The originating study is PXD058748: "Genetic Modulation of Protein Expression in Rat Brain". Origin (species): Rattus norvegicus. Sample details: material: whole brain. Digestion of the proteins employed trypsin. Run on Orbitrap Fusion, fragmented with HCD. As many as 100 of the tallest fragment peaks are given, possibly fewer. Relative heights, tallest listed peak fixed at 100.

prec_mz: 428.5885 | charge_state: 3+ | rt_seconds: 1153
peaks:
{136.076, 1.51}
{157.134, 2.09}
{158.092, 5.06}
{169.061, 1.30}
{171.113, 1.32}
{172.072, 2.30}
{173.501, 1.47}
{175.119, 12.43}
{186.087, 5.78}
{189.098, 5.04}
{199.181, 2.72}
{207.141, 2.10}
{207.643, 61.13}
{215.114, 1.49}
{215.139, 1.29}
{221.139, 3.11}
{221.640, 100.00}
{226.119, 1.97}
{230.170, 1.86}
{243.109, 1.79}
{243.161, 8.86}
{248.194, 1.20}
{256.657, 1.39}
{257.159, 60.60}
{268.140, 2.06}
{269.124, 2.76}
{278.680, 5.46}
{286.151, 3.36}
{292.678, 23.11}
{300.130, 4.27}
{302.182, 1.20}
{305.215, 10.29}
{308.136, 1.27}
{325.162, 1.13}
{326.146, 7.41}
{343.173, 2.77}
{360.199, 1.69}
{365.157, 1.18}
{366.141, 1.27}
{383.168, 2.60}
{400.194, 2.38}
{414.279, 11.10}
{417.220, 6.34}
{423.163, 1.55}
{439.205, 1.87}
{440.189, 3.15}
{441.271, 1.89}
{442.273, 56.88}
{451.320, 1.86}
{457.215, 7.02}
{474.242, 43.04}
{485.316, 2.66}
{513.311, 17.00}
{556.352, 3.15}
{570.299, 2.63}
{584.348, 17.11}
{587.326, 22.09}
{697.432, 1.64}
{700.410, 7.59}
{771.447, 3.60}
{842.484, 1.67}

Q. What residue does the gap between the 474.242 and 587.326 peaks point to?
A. Between the peaks lies a gap of 113.084, matching leucine or isoleucine (L/I), for which the residue mass is 113.084.

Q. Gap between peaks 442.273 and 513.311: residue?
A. They sit 71.038 apart, and that matches alanine (A) (residue mass 71.037).

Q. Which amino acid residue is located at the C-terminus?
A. The residue is arginine (R).

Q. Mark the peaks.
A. 175.119 (y(1) +R), 360.199 (y(3) +GQ), 417.220 (y(4) +G), 474.242 (y(5) +G), 587.326 (y(6) +L), 700.410 (y(7) +L), 771.447 (y(8) +A), 842.484 (y(9) +A), 442.273 (b(1) +[+304.2071]-H), 221.640 (b(1)^2), 513.311 (b(2) +A), 257.159 (b(2)^2), 584.348 (b(3) +A), 292.678 (b(3)^2), 697.432 (b(4) +L), 158.092 (y(1)-NH3), 286.151 (y(2)-NH3), 343.173 (y(3)-NH3), 400.194 (y(4)-NH3), 457.215 (y(5)-NH3), 570.299 (y(6)-NH3), 414.279 (a(1)), 485.316 (a(2)), 556.352 (a(3)), 171.113 (internal-LG), 172.072 (internal-GGG), 186.087 (internal-GQ), 243.109 (internal-GGQ), 300.130 (internal-GGGQ), 305.215 (cleaved tag)

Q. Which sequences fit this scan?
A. [+304.2071]-HAALLGGGQR (confidence 99%)

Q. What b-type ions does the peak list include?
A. b1, b2, b3 and b4.

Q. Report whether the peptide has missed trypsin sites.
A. No site was missed.

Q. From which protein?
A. Propionyl-CoA carboxylase beta chain, mitochondrial (Pccb, P07633), residues 46 to 55.

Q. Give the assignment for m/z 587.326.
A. At m/z 587.326: y(6), corresponding to the last 6 residues (LGGGQR), charge 1+.